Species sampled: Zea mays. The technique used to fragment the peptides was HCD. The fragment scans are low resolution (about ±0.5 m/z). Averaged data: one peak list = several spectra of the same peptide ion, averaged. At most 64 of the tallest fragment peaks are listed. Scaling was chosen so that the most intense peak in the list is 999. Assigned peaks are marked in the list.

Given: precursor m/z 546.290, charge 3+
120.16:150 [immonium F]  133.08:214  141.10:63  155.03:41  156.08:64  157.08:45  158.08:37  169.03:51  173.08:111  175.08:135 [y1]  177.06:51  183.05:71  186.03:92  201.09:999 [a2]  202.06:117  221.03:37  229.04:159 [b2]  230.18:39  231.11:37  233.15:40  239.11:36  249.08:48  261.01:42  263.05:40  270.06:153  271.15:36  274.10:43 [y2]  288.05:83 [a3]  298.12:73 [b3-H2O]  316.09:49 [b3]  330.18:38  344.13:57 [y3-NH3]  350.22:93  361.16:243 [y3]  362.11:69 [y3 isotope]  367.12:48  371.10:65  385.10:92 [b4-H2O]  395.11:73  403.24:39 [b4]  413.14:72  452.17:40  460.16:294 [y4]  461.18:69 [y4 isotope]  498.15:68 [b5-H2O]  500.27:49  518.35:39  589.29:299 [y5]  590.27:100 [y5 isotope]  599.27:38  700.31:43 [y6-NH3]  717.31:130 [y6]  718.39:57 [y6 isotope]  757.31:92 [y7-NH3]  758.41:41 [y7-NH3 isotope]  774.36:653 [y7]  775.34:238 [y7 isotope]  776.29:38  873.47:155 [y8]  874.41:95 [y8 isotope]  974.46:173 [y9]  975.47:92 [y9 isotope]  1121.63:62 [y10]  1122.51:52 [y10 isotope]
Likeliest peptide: DISSLFTVGQEVSVR
Reliability: confident
Modified residues: none
Theoretical neutral mass: 1635.8468 Da
Cleavages seen: 13 of 14